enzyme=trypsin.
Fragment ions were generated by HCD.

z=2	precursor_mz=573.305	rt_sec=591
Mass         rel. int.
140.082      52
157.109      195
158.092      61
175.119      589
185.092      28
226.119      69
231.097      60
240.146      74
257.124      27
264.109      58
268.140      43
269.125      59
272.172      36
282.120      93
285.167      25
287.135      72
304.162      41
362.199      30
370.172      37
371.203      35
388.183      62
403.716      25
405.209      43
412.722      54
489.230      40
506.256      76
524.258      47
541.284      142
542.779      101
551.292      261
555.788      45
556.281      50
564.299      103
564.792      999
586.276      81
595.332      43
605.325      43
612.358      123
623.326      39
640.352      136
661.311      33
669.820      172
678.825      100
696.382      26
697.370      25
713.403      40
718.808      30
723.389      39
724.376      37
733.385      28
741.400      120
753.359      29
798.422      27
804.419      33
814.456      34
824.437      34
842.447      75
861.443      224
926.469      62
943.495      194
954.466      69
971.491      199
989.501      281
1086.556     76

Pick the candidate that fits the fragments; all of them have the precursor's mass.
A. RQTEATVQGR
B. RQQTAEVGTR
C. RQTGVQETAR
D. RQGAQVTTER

Answer: D (RQGAQVTTER). b and y ions with a match: 5 for A, 6 for B, 5 for C and 16 for D.

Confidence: 0.99
Assignments: 175.119 = y_1, 304.162 = y_2, 405.209 = y_3, 506.256 = y_4, 605.325 = y_5, 733.385 = y_6, 804.419 = y_7, 861.443 = y_8, 989.501 = y_9, 285.167 = b_2, 541.284 = b_5, 640.352 = b_6, 741.400 = b_7, 371.203 = b_7(2+), 842.447 = b_8, 971.491 = b_9, 157.109 = y_1-H2O, 158.092 = y_1-NH3, 287.135 = y_2-NH3, 388.183 = y_3-NH3, 489.230 = y_4-NH3, 268.140 = b_2-NH3, 524.258 = b_5-NH3, 623.326 = b_6-NH3, 723.389 = b_7-H2O, 724.376 = b_7-NH3, 362.199 = b_7-H2O(2+), 824.437 = b_8-H2O, 412.722 = b_8-H2O(2+), 954.466 = b_9-NH3, 612.358 = a_6, 713.403 = a_7, 814.456 = a_8, 943.495 = a_9, 564.299 = precursor-H2O(2+), 564.792 = precursor-NH3(2+), 231.097 = int. TE, 257.124 = int. QGA